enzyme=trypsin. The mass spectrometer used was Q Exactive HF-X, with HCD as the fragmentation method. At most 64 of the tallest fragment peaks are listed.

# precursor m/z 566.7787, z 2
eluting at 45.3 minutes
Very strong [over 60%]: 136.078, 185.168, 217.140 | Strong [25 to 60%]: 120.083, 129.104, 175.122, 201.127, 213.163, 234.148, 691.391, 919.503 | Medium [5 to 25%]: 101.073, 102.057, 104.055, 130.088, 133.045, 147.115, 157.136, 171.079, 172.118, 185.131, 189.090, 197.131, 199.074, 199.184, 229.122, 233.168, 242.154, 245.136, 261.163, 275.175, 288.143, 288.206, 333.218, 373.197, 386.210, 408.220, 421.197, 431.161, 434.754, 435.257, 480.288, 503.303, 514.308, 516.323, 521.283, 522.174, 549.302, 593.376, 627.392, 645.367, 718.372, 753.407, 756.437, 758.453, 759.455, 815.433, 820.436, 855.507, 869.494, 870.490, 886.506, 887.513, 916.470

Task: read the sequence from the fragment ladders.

At charge 2+, a precursor m/z of 566.7787 gives a neutral mass of 1131.543 Da.

y ladder (C-terminus first), start = water + proton (19.018):
y1 147.115: +128.097 = K
y2 234.148: +87.033 = S
y3 333.218: +99.070 = V
y4 480.288: +147.070 = F
y5 593.376: +113.088 = L/I
y6 753.407: +160.031 = C(+57.02)
y7 916.470: +163.063 = Y
MH+ minus the last y ion: 216.08 = a gap, perhaps D + T, or E + S

Together the steps give (216.08 Da)YC(cam)LFVSK, with each open stretch written as its mass. L is written for L/I.

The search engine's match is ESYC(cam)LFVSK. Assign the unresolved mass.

Gap 216.08 -> ES (216.075)
Peptide mass: 1131.527 Da (calculated).

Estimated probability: 0.99
Peak labels: 147.115 (y(1)); 234.148 (y(2)); 333.218 (y(3)); 480.288 (y(4)); 593.376 (y(5)); 753.407 (y(6)); 916.470 (y(7)); 129.104 (y(1)-H2O); 130.088 (y(1)-NH3); 199.074 (b(2)-H2O); 522.174 (b(4)-H2O); 102.057 (a(1)); 189.090 (a(2)); 421.197 (internal C(cam)LF); 120.083 (imm F); 133.045 (imm C(cam)); 136.078 (imm Y)
Likely co-fragmented peptide: MIQLELQQK/2 at m/z 565.82, with 245.136 (b(2)); 275.175 (y(2)); 373.197 (b(3)); 516.323 (y(4)); 645.367 (y(5)); 758.453 (y(6)); 886.506 (y(7))